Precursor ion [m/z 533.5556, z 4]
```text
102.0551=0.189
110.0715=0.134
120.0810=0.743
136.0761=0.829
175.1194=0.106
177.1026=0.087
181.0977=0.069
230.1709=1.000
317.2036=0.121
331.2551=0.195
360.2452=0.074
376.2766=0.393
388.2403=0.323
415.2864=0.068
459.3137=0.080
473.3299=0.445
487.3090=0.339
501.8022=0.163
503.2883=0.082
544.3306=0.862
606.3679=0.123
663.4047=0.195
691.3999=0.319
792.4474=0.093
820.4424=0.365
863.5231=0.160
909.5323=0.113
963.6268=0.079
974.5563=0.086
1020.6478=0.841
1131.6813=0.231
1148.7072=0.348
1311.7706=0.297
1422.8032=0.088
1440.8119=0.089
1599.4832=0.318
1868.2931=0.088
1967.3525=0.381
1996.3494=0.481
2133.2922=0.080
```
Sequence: [TMT6plex]-SAVGFEYQGK[TMT6plex]TEK[TMT6plex]
Probability: 99%
Molecular formula: C88[13C]12H158N19[15N]3O28
Theoretical neutral mass: 2130.1930 Da
Error: +0.2 ppm
Explained intensity: 73%
From protein: Src substrate cortactin (CTTN, Q14247)
Neutral mass: 2130.193 Da
Peak labels:
```text
102.0551=0.189 = E immonium
110.0715=0.134 = ?
120.0810=0.743 = F immonium
136.0761=0.829 = Y immonium
175.1194=0.106 = ?
177.1026=0.087 = ?
181.0977=0.069 = ?
230.1709=1.000 = cleaved tag
317.2036=0.121 = b1
331.2551=0.195 = ?
360.2452=0.074 = a2
376.2766=0.393 = y1
388.2403=0.323 = b2
415.2864=0.068 = int. GK[TMT6plex]
459.3137=0.080 = a3
473.3299=0.445 = ?
487.3090=0.339 = b3
501.8022=0.163 = ?
503.2883=0.082 = ?
544.3306=0.862 = b4
606.3679=0.123 = y3
663.4047=0.195 = a5
691.3999=0.319 = b5
792.4474=0.093 = a6
820.4424=0.365 = b6
863.5231=0.160 = ?
909.5323=0.113 = ?
963.6268=0.079 = y4
974.5563=0.086 = ?
1020.6478=0.841 = y5
1131.6813=0.231 = y6-NH3
1148.7072=0.348 = y6
1311.7706=0.297 = y7
1422.8032=0.088 = y8-H2O
1440.8119=0.089 = y8
1599.4832=0.318 = ?
1868.2931=0.088 = ?
1967.3525=0.381 = ?
1996.3494=0.481 = ?
2133.2922=0.080 = ?
```

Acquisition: This sample is of Homo sapiens origin. Sample details: strain: iPSC line with NKX2-1 GFP and SFTPC tdTomato reporters; material: iPSC-derived alveolar epithelial type 2 cells; genotype: doxycycline-inducible KRAS G12D in AAVS1; extract: whole proteome; tmt mix: doxycycline vs vehicle. Peptides were produced with trypsin as the protease. Measured on Q Exactive HF-X. Fragment peaks have been charge-reduced to 1+ wherever their charge could be determined.